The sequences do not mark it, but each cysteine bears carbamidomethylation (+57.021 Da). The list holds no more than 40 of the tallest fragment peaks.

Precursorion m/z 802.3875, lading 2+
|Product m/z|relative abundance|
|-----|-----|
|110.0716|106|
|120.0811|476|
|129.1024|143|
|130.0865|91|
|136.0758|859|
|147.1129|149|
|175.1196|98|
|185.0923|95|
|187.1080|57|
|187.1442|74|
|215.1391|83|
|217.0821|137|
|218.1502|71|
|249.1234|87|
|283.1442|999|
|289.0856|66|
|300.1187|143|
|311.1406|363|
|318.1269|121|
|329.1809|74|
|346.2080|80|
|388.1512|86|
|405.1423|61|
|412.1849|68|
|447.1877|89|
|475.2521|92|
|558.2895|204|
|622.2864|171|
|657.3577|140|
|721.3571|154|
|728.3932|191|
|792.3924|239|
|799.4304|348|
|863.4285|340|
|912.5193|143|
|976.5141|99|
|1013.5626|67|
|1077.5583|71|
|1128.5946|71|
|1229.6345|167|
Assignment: YFTDTLAAVM[Oxidation]EQAK
Match confidence: 0.99
Other contenders: none
Modified residues: oxidation on M10 | Elemental formula: C71H110N16O24S | Intensity explained: 93% | Bond coverage: 12 of 13 | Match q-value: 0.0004 | Measured neutral mass: 1602.760 Da
Annotated peaks:
- imm. F, 120.0811
- y1-H2O, 129.1024
- y1-NH3, 130.0865
- imm. Y, 136.0758
- y1, 147.1129
- int. TL-CO, 187.1442
- int. TL, 215.1391
- int. TD, 217.0821
- y2, 218.1502
- int. FT, 249.1234
- a2, 283.1442
- int. TDT-H2O, 300.1187
- b2, 311.1406
- int. TDT, 318.1269
- y3-NH3, 329.1809
- y3, 346.2080
- int. M[Oxidation]EQ, 405.1423
- b3, 412.1849
- int. AVM[Oxidation]E, 447.1877
- y4, 475.2521
- y5-CH4SO, 558.2895
- y5, 622.2864
- y6-CH4SO, 657.3577
- y6, 721.3571
- y7-CH4SO, 728.3932
- y7, 792.3924
- y8-CH4SO, 799.4304
- y8, 863.4285
- y9-CH4SO, 912.5193
- y9, 976.5141
- y10-CH4SO, 1013.5626
- y10, 1077.5583
- y11-CH4SO, 1128.5946
- y12-CH4SO, 1229.6345

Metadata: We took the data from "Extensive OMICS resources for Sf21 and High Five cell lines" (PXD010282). Organisms in this study: Spodoptera frugiperda and Trichoplusia ni. Experimental condition: strain: Sf21; material: cells; extract: tryptic peptides, high pH reversed-phase prefractionated; method: MaxQuant Andromeda peak list, HCD FTMS. Cleaved with trypsin. Fragments with a clear isotope pattern were recalculated as singly charged ions.